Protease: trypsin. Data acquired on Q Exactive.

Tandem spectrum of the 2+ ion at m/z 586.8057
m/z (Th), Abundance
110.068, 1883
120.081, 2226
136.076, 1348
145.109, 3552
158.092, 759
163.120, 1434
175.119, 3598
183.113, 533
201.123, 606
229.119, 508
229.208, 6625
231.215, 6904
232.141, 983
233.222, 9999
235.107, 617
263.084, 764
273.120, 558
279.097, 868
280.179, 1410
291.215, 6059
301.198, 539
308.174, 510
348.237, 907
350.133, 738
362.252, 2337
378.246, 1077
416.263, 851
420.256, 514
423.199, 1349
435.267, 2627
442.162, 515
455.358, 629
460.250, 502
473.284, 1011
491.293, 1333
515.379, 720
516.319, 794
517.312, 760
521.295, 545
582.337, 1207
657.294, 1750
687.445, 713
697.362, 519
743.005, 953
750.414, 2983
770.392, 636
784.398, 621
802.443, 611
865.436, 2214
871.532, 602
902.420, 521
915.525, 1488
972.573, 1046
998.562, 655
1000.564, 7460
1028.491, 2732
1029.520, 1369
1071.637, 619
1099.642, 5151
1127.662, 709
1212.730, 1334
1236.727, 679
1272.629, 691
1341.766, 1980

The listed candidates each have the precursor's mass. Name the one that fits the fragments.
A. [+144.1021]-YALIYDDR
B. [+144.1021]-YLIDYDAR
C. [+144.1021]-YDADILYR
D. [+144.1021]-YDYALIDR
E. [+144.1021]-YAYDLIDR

(D)
The b and y ion matches total 3 for A, 3 for B, 5 for C, 8 for D and 6 for E.

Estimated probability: 98%
Fragment annotation: 175.119 y1 | 516.319 y4 | 750.414 y6 | 865.436 y7 | 308.174 b1 | 423.199 b2 | 657.294 b4 | 770.392 b5 | 158.092 y1-NH3 | 273.120 y2-NH3 | 280.179 a1 | 136.076 Imm-Y | 145.109 tag ion